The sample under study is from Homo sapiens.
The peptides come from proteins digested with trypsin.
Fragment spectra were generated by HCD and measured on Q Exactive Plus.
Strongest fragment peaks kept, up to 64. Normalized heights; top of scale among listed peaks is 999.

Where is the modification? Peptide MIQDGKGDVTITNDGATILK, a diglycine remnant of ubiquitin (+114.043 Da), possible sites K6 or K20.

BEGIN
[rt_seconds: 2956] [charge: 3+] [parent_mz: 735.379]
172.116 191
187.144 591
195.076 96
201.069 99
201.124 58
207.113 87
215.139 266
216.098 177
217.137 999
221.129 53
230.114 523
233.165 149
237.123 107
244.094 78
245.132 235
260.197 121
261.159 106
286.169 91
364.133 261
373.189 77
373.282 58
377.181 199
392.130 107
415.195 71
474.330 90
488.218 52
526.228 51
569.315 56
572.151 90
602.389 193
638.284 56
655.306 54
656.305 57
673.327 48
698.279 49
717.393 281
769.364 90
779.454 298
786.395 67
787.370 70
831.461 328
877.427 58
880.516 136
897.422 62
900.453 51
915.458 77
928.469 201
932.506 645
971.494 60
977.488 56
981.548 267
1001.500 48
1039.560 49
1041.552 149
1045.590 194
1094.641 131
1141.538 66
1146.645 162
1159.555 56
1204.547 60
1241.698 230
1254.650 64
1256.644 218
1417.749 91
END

The site is K6, and the peptide is written MIQDGK[GG]GDVTITNDGATILK. y(3)^2 at 187.144, y(9) at 932.506 and y(10) at 1045.590: consistent with K6, not with K20.

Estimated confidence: high
What each peak is: {"260.197": "y(2)", "373.282": "y(3)", "187.144": "y(3)^2", "474.330": "y(4)", "602.389": "y(6)", "831.461": "y(8)", "932.506": "y(9)", "1045.590": "y(10)", "1146.645": "y(11)", "1417.749": "y(14)", "245.132": "b(2)", "373.189": "b(3)", "488.218": "b(4)", "787.370": "b(6)", "1159.555": "b(10)", "971.494": "y(18)-18^2", "769.364": "b(6)-18", "1141.538": "b(10)-18", "217.137": "a(2)", "201.124": "internal VT", "215.139": "internal TI", "216.098": "internal TN", "230.114": "internal GAT", "244.094": "internal QD", "415.195": "internal DGK[GG]"}